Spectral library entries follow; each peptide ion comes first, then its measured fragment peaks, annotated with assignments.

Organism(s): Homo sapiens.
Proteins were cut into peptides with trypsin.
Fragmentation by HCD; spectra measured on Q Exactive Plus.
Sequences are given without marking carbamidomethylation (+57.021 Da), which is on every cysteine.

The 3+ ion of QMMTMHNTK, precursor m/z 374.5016
(101.072, 0.09) = a(1),
(102.055, 0.09),
(104.053, 0.81) = imm(M),
(110.065, 0.03),
(110.072, 0.67) = imm(H),
(129.103, 0.32) = y(1)-18,
(130.050, 0.04),
(130.087, 0.19) = y(1)-17,
(133.043, 0.03),
(136.076, 0.31),
(139.087, 0.05),
(147.113, 0.23) = y(1),
(157.098, 0.22),
(160.079, 0.17),
(167.082, 1.00),
(175.119, 0.15),
(184.109, 0.03),
(185.092, 0.04),
(187.090, 0.10),
(195.076, 0.12),
(205.101, 0.28) = internal-MT-28,
(210.622, 0.04),
(214.101, 0.14),
(215.085, 0.21) = internal-MT-18,
(216.098, 0.03) = internal-NT,
(226.119, 0.03),
(233.095, 0.09) = internal-MT,
(242.097, 0.18) = b(2)-18,
(248.161, 0.05) = y(2),
(250.136, 0.17) = y(4)^2,
(252.110, 0.18) = internal-HN,
(269.106, 0.09) = internal-MH,
(286.009, 0.15),
(287.007, 0.14),
(288.006, 0.17),
(288.203, 0.09),
(315.654, 0.14) = y(5)^2,
(345.177, 0.08) = y(3)-17,
(356.071, 0.52),
(357.067, 0.27),
(357.168, 0.04),
(358.068, 0.34),
(359.066, 0.04),
(362.204, 0.28) = y(3),
(366.178, 0.24) = y(6)^2,
(368.496, 0.22) = precursor-18^3,
(369.162, 0.04),
(371.644, 0.12) = b(6)-18^2,
(383.149, 0.03) = internal-MHN,
(416.261, 0.05),
(428.668, 0.14) = b(7)-18^2,
(431.699, 0.16) = y(7)^2,
(448.230, 0.04),
(456.175, 0.13),
(457.172, 0.04),
(474.183, 0.09) = b(4)-18,
(481.250, 0.05) = y(4)-18,
(484.198, 0.04) = internal-TMHN,
(499.262, 0.43) = y(4),
(587.212, 0.04),
(605.223, 0.04) = b(5)-18,
(615.227, 0.03),
(630.302, 0.23) = y(5),
(731.354, 0.25) = y(6)
ID confidence: 0.99